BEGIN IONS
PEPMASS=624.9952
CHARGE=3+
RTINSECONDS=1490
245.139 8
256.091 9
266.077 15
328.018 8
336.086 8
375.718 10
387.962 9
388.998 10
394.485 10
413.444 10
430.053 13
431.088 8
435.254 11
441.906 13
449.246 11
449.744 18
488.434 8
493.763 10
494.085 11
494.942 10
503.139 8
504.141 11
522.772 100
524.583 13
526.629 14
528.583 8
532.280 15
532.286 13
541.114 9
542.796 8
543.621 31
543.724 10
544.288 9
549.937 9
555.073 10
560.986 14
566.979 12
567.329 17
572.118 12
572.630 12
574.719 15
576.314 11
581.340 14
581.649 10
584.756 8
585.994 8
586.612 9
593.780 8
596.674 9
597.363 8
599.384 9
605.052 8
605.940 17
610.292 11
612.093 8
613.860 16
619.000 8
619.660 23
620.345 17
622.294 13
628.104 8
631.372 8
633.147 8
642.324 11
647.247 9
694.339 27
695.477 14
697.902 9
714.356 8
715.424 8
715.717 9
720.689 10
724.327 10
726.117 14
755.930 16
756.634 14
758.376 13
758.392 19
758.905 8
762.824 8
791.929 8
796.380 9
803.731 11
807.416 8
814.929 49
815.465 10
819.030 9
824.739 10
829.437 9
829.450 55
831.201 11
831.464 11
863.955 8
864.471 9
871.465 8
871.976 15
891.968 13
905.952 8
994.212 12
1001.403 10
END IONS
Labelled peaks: 522.772: y9++; 543.621: y14+++; 599.384: b5; 613.860: b10++; 619.000: precursor-H2O+++; 647.247: y6; 694.339: y12++; 758.392: y13++; 814.929: y14++; 829.450: b7; 871.465: y15++
Assignment: MILKIDDIRKPGESEE
Confidence: highly likely
Chemical formula: C80H137N21O28S; Monoisotopic mass: 1871.9663 Da; Precursor mass error: -1.3 ppm; From protein: T-complex protein 1 subunit epsilon (Cct5, P80316); Organism: Mus musculus; Neutral mass: 1871.964 Da; Order taken from the database: I8-K10, P11-E16

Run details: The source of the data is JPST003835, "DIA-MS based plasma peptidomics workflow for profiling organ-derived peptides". The sample under study is from Mus musculus. Conditions of this sample: material: liver; extract: endogenous peptide extract. Digestion enzyme: none used. For these measurements the instrument was timsTOF HT.